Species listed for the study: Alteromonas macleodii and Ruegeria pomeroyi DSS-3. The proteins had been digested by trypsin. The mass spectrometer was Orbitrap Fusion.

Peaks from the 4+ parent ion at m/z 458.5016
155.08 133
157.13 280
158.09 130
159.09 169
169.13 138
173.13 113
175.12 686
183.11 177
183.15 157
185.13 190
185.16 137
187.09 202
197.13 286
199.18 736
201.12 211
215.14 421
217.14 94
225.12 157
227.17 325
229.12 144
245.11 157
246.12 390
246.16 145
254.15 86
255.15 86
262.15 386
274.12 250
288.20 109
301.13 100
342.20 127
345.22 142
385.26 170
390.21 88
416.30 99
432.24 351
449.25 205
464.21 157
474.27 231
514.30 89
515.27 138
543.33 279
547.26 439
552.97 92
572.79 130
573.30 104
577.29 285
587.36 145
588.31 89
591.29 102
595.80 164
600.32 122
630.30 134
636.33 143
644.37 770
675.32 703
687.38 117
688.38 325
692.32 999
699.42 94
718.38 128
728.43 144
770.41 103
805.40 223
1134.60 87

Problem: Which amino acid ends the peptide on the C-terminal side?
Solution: The residue is arginine (R).

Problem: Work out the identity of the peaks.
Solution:
175.12  y1
288.20  y2
385.26  y3
514.30  y4
699.42  y6
1134.60  y10
636.33  y11++
573.30  y15+++
185.13  b2
515.27  b14+++
552.97  b15+++
158.09  y1-NH3
157.13  a2

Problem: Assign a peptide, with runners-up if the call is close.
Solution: IALVYHNSAYGKEPIR
Chance of being right: 99%

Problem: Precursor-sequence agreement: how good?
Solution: The theoretical m/z is 458.5020, which gives an error of -0.8 ppm.

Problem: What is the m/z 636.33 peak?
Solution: The identity of the m/z 636.33 peak is y11++: the last 11 residues (HNSAYGKEPIR), charge 2+.

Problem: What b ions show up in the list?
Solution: b2, b14 and b15.

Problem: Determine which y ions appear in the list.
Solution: y1, y2, y3, y4, y6, y10, y11 and y15.